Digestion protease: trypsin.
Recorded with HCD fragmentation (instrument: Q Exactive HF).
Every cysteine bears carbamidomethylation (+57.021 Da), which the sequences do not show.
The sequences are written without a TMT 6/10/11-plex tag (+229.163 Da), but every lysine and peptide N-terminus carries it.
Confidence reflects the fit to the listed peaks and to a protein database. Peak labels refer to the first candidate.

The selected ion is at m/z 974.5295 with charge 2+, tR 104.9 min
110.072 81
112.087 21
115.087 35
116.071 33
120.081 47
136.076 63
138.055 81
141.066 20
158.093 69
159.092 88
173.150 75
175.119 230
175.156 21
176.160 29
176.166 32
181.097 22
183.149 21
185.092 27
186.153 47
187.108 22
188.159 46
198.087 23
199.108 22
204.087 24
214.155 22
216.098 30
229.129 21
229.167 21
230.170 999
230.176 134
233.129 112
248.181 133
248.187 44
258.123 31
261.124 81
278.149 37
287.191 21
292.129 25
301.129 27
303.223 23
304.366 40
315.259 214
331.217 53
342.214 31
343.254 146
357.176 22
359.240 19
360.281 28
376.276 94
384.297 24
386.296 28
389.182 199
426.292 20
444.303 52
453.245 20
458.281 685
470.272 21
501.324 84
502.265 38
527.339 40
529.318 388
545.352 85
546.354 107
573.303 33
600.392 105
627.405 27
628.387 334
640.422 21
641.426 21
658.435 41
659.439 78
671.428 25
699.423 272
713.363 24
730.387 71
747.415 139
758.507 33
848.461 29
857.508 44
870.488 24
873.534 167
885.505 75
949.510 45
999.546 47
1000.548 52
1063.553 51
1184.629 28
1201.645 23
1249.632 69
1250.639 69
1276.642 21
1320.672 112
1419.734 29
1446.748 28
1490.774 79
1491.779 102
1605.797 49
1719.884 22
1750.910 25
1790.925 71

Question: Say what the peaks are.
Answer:
- 230.17: intact tag
- 458.28: b2
- 529.32: b3
- 628.39: b4
- 699.42: b5
- 175.12: y1
- 315.26: a1
- 389.18: PYQ internal
- 343.25: b1
- 747.42: y6
- 233.13: PY-28 internal
- 1320.67: y11
- 600.39: a4
- 1491.78: y13 iso1
- 159.09: Imm-W
- 501.32: a3
- 261.12: PY internal
- 1490.77: y13
- 885.51: b6
- 730.39: y6-17
- 158.09: y1-17
- 1250.64: y10 iso1
- 1249.63: y10
- 136.08: Imm-Y
- 1000.55: b7 iso1
- 1063.55: y9
- 1605.80: y14
- 999.55: b7
- 949.51: y8
- 857.51: a6
- 502.27: PYQL internal
- 573.30: PYQLA internal
- 258.12: AW internal
- 342.21: y3-17
- 216.10: NT internal
- 848.46: y7
- 1419.73: y12
- 301.13: WN internal
- 292.13: YQ internal
- 671.43: a5
- 198.09: NT-18 internal
- 1201.65: b9
- 357.18: DAVA internal
- 199.11: TP internal
- 181.10: TP-18 internal
- 229.13: y2-17
- 112.09: Imm-R-17
- 470.27: y4-17
- 359.24: y3

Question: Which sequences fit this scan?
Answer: IDAVAWNTTPYQLAR (99%)

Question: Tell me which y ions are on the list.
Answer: y1, y3, y6, y7, y8, y9, y10, y11, y12, y13 and y14.